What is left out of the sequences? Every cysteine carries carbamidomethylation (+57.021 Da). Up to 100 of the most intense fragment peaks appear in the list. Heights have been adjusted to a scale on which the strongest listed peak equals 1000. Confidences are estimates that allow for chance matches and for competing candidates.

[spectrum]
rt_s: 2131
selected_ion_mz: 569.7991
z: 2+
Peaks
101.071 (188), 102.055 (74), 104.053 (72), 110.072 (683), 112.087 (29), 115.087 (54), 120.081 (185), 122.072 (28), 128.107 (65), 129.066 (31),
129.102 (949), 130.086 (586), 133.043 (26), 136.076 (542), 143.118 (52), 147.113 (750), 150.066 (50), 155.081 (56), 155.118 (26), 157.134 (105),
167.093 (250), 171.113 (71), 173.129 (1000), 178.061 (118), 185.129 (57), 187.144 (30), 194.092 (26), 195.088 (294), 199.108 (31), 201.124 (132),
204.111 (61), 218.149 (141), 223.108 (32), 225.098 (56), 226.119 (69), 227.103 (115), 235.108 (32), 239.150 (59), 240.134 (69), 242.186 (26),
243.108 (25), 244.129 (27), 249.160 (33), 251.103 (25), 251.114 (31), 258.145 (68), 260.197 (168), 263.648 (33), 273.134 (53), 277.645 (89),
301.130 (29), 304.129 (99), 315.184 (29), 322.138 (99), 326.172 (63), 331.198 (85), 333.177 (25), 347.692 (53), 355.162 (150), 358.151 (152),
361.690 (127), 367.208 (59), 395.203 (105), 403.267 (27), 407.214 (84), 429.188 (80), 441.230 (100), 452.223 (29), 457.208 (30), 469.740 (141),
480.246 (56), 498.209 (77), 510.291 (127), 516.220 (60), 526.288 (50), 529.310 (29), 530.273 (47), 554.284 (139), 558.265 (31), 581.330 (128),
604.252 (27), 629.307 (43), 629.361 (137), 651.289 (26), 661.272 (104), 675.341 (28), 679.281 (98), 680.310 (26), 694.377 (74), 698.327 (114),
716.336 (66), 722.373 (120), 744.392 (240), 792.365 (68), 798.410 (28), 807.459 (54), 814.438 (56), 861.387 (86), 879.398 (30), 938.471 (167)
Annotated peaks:
147.113,y1 +K
260.197,y2 +I
510.291,y4 +SY
581.330,y5 +A
744.392,y6 +Y
441.230,y7²⁺ +H
938.471,y8 +G
469.740,y8²⁺
201.124,b2 +TV
258.145,b3 +G
395.203,b4 +H
558.265,b5 +Y
629.307,b6 +A
716.336,b7 +S
879.398,b8 +Y
129.102,y1-H2O
130.086,y1-NH3
242.186,y2-H2O
240.134,b3-H2O
698.327,b7-H2O
861.387,b8-H2O
173.129,a2
367.208,a4
530.273,a5
167.093,internal-GH-CO
195.088,internal-GH
223.108,internal-SY-CO
235.108,internal-YA
251.103,internal-SY
273.134,internal-HY-CO
301.130,internal-HY
304.129,internal-YAS-H2O
322.138,internal-YAS
358.151,internal-GHY
429.188,internal-GHYA
110.072,immonium H
136.076,immonium Y
Peptide call: TVGHYASYIK
Match probability: 0.99
Precursor error: +1.6 ppm; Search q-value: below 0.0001; Species: Mus musculus

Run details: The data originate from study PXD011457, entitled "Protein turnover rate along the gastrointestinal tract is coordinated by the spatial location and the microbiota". The sample was taken from Mus musculus. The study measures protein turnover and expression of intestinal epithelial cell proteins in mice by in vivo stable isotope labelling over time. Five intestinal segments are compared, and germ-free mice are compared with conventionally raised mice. The peptides come from proteins digested with trypsin. Method used for fragmentation: HCD.